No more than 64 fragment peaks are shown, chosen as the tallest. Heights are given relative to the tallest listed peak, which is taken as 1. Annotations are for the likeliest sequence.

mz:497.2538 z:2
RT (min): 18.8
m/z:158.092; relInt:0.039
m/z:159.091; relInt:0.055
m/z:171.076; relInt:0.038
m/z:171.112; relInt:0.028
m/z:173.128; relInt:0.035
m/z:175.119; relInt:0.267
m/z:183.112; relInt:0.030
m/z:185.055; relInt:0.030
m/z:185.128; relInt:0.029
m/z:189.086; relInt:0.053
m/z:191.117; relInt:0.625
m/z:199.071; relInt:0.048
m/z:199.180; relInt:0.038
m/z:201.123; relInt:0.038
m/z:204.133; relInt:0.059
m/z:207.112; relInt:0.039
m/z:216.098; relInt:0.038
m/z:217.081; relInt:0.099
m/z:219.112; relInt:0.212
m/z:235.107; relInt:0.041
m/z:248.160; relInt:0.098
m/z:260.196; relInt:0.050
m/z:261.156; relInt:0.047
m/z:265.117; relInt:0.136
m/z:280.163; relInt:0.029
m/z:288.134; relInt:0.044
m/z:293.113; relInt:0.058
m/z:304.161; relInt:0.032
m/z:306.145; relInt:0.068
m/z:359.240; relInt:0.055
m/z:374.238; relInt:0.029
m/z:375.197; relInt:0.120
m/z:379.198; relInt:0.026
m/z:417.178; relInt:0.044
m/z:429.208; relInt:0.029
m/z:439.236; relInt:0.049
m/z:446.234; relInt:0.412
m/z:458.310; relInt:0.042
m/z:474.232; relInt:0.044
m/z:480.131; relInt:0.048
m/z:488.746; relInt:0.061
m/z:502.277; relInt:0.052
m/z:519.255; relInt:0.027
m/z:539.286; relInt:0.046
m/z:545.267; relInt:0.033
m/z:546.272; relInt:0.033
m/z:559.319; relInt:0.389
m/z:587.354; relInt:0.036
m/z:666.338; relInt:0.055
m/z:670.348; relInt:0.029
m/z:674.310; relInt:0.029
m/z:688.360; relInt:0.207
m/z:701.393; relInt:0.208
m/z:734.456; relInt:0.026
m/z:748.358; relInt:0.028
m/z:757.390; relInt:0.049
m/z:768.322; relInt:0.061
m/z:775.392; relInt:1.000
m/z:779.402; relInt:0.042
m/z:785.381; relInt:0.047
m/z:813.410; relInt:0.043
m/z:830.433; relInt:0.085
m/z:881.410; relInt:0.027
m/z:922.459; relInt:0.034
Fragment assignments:
175.119 y1
304.161 y2
375.197 y3
446.234 y4
559.319 y5
280.163 y5 2+
688.360 y6
775.392 y7
922.459 y8
219.112 b2
306.145 b3
158.092 y1-NH3
429.208 y4-NH3
670.348 y6-H2O
379.198 y7-H2O 2+
288.134 b3-H2O
417.178 b4-H2O
191.117 a2
185.128 internal IA
189.086 internal SE-CO
199.071 internal SE-H2O
207.112 internal FS-CO
217.081 internal SE
235.107 internal FS
Candidate: AFSEIAAER (99%)
PTMs: none
Elemental formula: C43H68N12O15
Theoretical neutral mass: 992.4927 Da
Precursor error: +0.3 ppm
Bonds covered: 8 of 8
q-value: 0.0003
Measured neutral mass: 992.493 Da

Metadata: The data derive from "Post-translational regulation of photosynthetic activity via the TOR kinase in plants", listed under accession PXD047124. Sample origin: Nicotiana benthamiana. Digestion of the proteins employed trypsin. How were the spectra acquired? On Q Exactive, using HCD.